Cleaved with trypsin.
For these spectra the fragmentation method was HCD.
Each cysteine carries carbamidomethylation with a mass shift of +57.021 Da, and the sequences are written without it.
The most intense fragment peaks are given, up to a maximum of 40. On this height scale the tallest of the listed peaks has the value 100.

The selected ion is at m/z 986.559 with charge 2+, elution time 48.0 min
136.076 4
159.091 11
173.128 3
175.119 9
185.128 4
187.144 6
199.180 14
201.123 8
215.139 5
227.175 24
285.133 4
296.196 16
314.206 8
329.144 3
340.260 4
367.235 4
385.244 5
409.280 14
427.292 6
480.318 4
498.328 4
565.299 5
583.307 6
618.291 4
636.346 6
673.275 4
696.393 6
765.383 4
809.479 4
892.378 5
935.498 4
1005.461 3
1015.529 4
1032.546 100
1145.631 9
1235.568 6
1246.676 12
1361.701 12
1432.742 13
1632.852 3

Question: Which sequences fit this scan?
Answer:
#1 ILLSLADTIPGLEQYAVR 0.99

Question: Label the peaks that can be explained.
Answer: 136.076 -> imm Y, 173.128 -> internal-LS-CO, 175.119 -> y1, 185.128 -> internal-LA, 187.144 -> internal-TI-CO, 199.180 -> a2, 201.123 -> internal-LS, 215.139 -> internal-TI, 227.175 -> b2, 296.196 -> internal-LLS-H2O, 314.206 -> internal-LLS, 340.260 -> b3, 385.244 -> internal-LSLA, 409.280 -> b4-H2O, 427.292 -> b4, 636.346 -> y5, 765.383 -> y6, 809.479 -> b8-H2O, 935.498 -> y8, 1015.529 -> y9-NH3, 1032.546 -> y9, 1145.631 -> y10, 1246.676 -> y11, 1361.701 -> y12, 1432.742 -> y13, 1632.852 -> y15

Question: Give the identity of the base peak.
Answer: The m/z 1032.546 peak is y9, meaning the last 9 residues (PGLEQYAVR), charge 1+.